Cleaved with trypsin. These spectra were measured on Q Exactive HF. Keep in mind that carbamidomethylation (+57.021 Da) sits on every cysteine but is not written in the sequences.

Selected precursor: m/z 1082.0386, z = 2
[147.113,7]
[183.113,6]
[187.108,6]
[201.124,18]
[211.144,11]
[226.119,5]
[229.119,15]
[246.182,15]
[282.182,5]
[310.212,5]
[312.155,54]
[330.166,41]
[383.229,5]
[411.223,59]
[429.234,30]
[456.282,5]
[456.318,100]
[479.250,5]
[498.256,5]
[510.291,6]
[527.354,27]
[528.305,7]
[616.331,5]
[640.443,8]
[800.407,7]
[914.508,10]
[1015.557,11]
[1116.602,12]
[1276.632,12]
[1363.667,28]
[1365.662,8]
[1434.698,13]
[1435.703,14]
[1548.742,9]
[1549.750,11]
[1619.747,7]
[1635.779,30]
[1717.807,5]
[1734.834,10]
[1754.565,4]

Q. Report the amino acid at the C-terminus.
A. K (lysine).

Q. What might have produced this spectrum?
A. DLTVVSNASCTTNCLAPLVK (prob. 99%)

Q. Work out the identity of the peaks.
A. y1 at 147.11 | internal VS at 187.11 | a2 at 201.12 | internal PL at 211.14 | b2 at 229.12 | y2 at 246.18 | internal LAP at 282.18 | internal PLV at 310.21 | b3-18 at 312.16 | b3 at 330.17 | b4-18 at 411.22 | b4 at 429.23 | y4 at 456.32 | b5-18 at 510.29 | y5 at 527.35 | b5 at 528.31 | y6 at 640.44 | b8 at 800.41 | y8 at 914.51 | y9 at 1015.56 | y10 at 1116.60 | y11 at 1276.63 | y12 at 1363.67 | y13 at 1434.70 | y13 13C at 1435.70 | y14 at 1548.74 | y14 13C at 1549.75 | y15 at 1635.78 | y16-17 at 1717.81 | y16 at 1734.83